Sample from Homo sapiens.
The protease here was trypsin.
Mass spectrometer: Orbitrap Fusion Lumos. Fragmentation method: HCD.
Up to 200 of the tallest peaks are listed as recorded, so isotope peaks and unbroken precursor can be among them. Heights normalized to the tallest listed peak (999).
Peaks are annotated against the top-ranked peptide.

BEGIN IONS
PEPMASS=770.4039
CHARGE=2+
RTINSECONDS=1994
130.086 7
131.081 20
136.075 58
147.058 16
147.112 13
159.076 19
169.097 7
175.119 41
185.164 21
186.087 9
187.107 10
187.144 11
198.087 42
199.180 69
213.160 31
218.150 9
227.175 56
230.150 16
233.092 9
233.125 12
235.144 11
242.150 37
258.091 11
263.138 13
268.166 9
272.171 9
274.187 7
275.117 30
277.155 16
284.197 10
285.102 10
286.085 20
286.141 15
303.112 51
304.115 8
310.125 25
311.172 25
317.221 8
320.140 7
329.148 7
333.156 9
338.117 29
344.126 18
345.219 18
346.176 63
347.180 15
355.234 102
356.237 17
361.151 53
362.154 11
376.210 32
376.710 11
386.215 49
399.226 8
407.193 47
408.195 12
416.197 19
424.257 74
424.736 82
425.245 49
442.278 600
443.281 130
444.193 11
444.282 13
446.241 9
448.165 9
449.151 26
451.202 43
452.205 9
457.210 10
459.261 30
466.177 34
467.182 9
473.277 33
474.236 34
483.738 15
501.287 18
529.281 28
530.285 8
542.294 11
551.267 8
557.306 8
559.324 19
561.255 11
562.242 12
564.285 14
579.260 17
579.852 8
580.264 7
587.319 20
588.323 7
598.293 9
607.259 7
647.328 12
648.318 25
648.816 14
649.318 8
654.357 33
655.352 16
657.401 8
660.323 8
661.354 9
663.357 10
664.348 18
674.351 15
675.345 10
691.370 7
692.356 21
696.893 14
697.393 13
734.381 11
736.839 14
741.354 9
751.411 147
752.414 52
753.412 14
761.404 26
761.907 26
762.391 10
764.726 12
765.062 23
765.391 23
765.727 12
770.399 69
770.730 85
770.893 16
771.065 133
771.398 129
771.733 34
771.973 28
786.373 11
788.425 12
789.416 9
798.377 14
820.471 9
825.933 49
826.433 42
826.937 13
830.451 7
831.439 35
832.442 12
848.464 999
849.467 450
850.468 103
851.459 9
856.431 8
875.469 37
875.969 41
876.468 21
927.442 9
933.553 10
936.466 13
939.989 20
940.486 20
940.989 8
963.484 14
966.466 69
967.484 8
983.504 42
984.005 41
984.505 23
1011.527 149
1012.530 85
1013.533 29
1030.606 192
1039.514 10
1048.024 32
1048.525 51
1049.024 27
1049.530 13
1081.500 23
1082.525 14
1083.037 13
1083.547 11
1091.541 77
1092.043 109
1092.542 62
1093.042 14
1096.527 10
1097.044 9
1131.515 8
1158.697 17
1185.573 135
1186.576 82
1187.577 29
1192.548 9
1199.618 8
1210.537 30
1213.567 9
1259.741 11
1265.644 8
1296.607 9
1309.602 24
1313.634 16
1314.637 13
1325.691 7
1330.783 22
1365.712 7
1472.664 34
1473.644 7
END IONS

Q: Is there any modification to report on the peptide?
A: Yes, the peptide carries propionamide on C4.

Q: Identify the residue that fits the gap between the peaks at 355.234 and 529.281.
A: Taking the difference yields 174.047, in agreement with cysteine (C) with propionamide, residue mass 174.046.

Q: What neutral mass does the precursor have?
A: Neutral mass = 2 × (m/z − 1.00728) = 1538.793 Da.

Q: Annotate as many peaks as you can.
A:
m/z 136.08: Imm-Y
m/z 169.10: internal PA
m/z 175.12: y1
m/z 199.18: a2
m/z 227.18: b2
m/z 242.15: internal LQ
m/z 268.17: internal PAV
m/z 274.19: y2
m/z 275.12: internal QC[+71.0371]-CO
m/z 303.11: internal QC[+71.0371]
m/z 304.12: internal QC[+71.0371] 13C
m/z 310.13: internal C[+71.0371]Y-CO
m/z 338.12: internal C[+71.0371]Y
m/z 355.23: b3
m/z 356.24: b3 13C
m/z 376.21: y7(2+)
m/z 376.71: y7(2+) 13C
m/z 407.19: internal PPPD
m/z 408.20: internal PPPD 13C
m/z 416.20: internal LQC[+71.0371]
m/z 424.74: y8(2+)
m/z 442.28: y4
m/z 443.28: y4 13C
m/z 444.28: y4 13C2
m/z 466.18: internal QC[+71.0371]Y
m/z 467.18: internal QC[+71.0371]Y 13C
m/z 501.29: a4
m/z 529.28: b4
m/z 530.29: b4 13C
m/z 557.31: y5
m/z 579.26: internal LQC[+71.0371]Y
m/z 580.26: internal LQC[+71.0371]Y 13C
m/z 648.32: y11-H2O(2+)
m/z 648.82: y11-H2O(2+) 13C
m/z 649.32: y11-H2O(2+) 13C2
m/z 654.36: y6
m/z 734.38: y7-NH3
m/z 751.41: y7
m/z 752.41: y7 13C
m/z 753.41: y7 13C2
m/z 761.40: precursor-H2O(2+)
m/z 761.91: precursor-H2O(2+) 13C
m/z 770.40: precursor(2+)
m/z 830.45: y8-H2O
m/z 831.44: y8-NH3
m/z 832.44: y8-NH3 13C
m/z 848.46: y8
m/z 849.47: y8 13C
m/z 850.47: y8 13C2
m/z 983.50: b8
m/z 984.51: b8 13C
m/z 1011.53: y9
m/z 1012.53: y9 13C
m/z 1013.53: y9 13C2
m/z 1081.50: b9-NH3
m/z 1185.57: y10
m/z 1186.58: y10 13C
m/z 1187.58: y10 13C2
m/z 1296.61: y11-NH3
m/z 1313.63: y11
m/z 1314.64: y11 13C

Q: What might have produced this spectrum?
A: LLQC[+71.0371]YPPPDPAVR (confidence 0.90)

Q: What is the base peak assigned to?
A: The annotation at m/z 848.464 is y8, which stands for the last 8 residues (PPPDPAVR), charge 1+.

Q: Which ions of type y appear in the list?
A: y1, y2, y4, y5, y6, y7, y8, y9, y10 and y11.

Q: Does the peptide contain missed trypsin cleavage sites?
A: No, none.

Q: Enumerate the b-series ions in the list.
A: b2, b3, b4 and b8.